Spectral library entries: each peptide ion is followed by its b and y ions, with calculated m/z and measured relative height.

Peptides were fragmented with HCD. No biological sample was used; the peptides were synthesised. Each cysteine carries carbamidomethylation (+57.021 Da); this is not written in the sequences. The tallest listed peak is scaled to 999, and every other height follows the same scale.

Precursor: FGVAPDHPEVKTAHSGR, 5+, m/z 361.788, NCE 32
1) 175.119 : 406 [y1]
2) 205.097 : 245 [b2]
3) 228.619 : 511 [y4^2+]
4) 232.140 : 161 [y2]
5) 264.138 : 206 [y5^2+]
6) 304.166 : 33 [b3]
7) 314.662 : 205 [y6^2+]
8) 319.172 : 774 [y3]
9) 361.196 : 324 [y10^3+]
10) 378.709 : 178 [y7^2+]
11) 406.883 : 265 [y11^3+]
12) 428.243 : 224 [y8^2+]
13) 456.231 : 647 [y4]
14) 477.576 : 268 [y13^3+]
15) 492.765 : 107 [y9^2+]
16) 501.255 : 85 [y14^3+]
17) 527.268 : 673 [y5]
18) 534.278 : 143 [y15^3+]
19) 541.291 : 944 [y10^2+]
20) 609.821 : 149 [y11^2+]
21) 628.316 : 999 [y6]
22) 667.334 : 82 [y12^2+]
23) 715.860 : 26 [y13^2+]
24) 756.411 : 389 [y7]
25) 855.480 : 293 [y8]
26) 984.522 : 114 [y9]
27) 1081.575 : 228 [y10]

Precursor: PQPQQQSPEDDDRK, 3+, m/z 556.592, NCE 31
1) 226.119 : 564 [b2]
2) 303.214 : 71 [y2]
3) 418.241 : 61 [y3]
4) 437.699 : 361 [y7^2+]
5) 451.230 : 123 [b4]
6) 481.215 : 107 [y8^2+]
7) 533.268 : 132 [y4]
8) 545.244 : 41 [y9^2+]
9) 579.289 : 86 [b5]
10) 609.273 : 30 [y10^2+]
11) 648.295 : 104 [y5]
12) 707.347 : 94 [b6]
13) 721.829 : 999 [y12^2+]
14) 777.337 : 159 [y6]
15) 794.379 : 60 [b7]
16) 874.390 : 562 [y7]
17) 961.422 : 144 [y8]
18) 1089.481 : 38 [y9]
19) 1217.539 : 28 [y10]

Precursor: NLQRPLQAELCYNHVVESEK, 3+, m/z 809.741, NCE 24
1) 147.113 : 628 [y1]
2) 228.134 : 187 [b2]
3) 276.155 : 188 [y2]
4) 356.193 : 90 [b3]
5) 363.187 : 816 [y3]
6) 414.217 : 193 [y7^2+]
7) 425.748 : 157 [b7^2+]
8) 461.267 : 283 [b8^2+]
9) 471.238 : 210 [y8^2+]
10) 492.230 : 454 [y4]
11) 512.294 : 240 [b4]
12) 525.788 : 969 [b9^2+]
13) 552.770 : 298 [y9^2+]
14) 582.330 : 269 [b10^2+]
15) 591.298 : 445 [y5]
16) 632.785 : 507 [y10^2+]
17) 662.346 : 234 [b11^2+]
18) 689.327 : 707 [y11^2+]
19) 690.367 : 413 [y6]
20) 722.431 : 126 [b6]
21) 743.877 : 97 [b12^2+]
22) 753.848 : 102 [y12^2+]
23) 789.367 : 335 [y13^2+]
24) 800.899 : 539 [b13^2+]
25) 827.426 : 492 [y7]
26) 850.489 : 206 [b7]
27) 869.428 : 596 [b14^2+]
28) 918.962 : 736 [b15^2+]
29) 921.526 : 179 [b8]
30) 941.469 : 486 [y8]
31) 958.465 : 281 [y16^2+]
32) 968.497 : 578 [b16^2+]
33) 1033.018 : 999 [b17^2+]
34) 1036.515 : 71 [y17^2+]
35) 1050.569 : 567 [b9]
36) 1076.534 : 247 [b18^2+]
37) 1100.544 : 141 [y18^2+]
38) 1104.532 : 438 [y9]
39) 1141.055 : 556 [b19^2+]
40) 1163.653 : 242 [b10]
41) 1264.563 : 674 [y10]
42) 1323.684 : 111 [b11]
43) 1377.647 : 214 [y11]
44) 1486.747 : 85 [b12]
45) 1600.790 : 92 [b13]